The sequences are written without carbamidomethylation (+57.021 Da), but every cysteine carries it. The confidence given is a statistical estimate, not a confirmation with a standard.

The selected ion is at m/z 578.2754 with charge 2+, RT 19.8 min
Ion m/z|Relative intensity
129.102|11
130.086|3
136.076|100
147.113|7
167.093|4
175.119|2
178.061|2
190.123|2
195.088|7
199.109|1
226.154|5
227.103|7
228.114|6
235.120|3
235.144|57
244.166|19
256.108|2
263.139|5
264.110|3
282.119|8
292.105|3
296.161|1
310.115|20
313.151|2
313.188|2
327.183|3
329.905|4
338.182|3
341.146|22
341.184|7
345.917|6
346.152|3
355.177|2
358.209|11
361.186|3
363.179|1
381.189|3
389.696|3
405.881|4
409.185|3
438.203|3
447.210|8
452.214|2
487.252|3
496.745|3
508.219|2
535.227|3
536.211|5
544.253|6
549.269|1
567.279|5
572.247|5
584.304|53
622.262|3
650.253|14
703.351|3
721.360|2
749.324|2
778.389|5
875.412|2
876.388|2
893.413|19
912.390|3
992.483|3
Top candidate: YVN(deam)GHPENPK, very strong, 99%
Chemical formula: C51H74N14O17
Calculated mass: 1154.5356 Da
Intensity explained: 81%
Bonds covered: 9 of 9
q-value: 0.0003
Source protein: Ornithine cyclodeaminase (arcB, Q73J22)
Taxon: Treponema denticola
Observed mass: 1154.536 Da
What each peak is: 147.113 y1, 244.166 y2, 358.209 y3, 487.252 y4, 584.304 y5, 721.360 y6, 361.186 y6 2+, 778.389 y7, 389.696 y7 2+, 893.413 y8, 447.210 y8 2+, 992.483 y9, 496.745 y9 2+, 263.139 b2, 572.247 b5, 912.390 b8, 129.102 y1-H2O, 130.086 y1-NH3, 226.154 y2-H2O, 341.184 y3-NH3, 567.279 y5-NH3, 703.351 y6-H2O, 876.388 y8-NH3, 438.203 y8-H2O 2+, 235.144 a2, 544.253 a5, 167.093 internal GH-CO, 195.088 internal GH, 199.109 internal PE-CO, 227.103 internal PE, 235.120 internal HP, 310.115 internal N(deam)GH, 341.146 internal PEN, 409.185 internal VN(deam)GH, 136.076 immonium Y

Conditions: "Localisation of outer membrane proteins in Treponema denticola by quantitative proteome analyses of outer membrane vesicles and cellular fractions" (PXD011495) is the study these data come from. The biological material was derived from Treponema denticola ATCC 35405. Conditions of this sample: strain: ATCC 35405. The digesting enzyme was trypsin. The mass spectrometer used for acquisition was Q Exactive.